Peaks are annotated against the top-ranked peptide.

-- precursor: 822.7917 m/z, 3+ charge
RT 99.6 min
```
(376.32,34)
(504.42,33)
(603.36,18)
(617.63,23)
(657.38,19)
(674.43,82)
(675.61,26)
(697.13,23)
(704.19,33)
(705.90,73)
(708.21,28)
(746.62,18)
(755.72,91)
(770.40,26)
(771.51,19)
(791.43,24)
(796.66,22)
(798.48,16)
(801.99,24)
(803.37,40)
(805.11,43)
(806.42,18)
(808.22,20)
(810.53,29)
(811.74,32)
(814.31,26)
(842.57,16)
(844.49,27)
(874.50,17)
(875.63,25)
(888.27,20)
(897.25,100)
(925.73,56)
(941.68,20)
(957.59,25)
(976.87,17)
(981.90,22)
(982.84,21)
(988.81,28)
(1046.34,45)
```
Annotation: 376.32 y1; 504.42 y2; 617.63 y3 or b14^3; 657.38 y4-17; 674.43 y4; 675.61 y4 iso1; 705.90 b10^2; 746.62 b11-18^2; 755.72 b11^2; 770.40 y11^2; 798.48 y12^2; 811.74 b12^2; 844.49 y5; 897.25 b13^2; 925.73 b14^2; 957.59 y6; 976.87 y15^2; 981.90 b15^2; 1046.34 b16^2
Best match: (tmt)-WVPQMGDHTEVLK(ac)GIQK(tmt) (high, 99%)
PTMs: a TMT 6/10/11-plex tag on the N-terminus, acetylation on K13 and a TMT 6/10/11-plex tag on K17
Theoretical neutral mass: 2465.3506 Da
Cleavages seen: 10 of 16
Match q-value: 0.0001
Protein's organism: Homo sapiens
Order taken from the database: W1-V2, P3-M5, D7-E10

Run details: Sample from Homo sapiens. Experimental condition: material: cells; health: high grade serous ovarian cancer; extract: acetyl-lysine peptide enrichment (acetylome); multiplexed conditions: cell line pairs (platinum-sensitive and resistant), carboplatin 8 h, 24 h or vehicle, plus bridge channel. Protease used: trypsin. Acquisition details: instrument Orbitrap Fusion, fragmentation CID. Expect fragment mass errors of up to 0.5 m/z.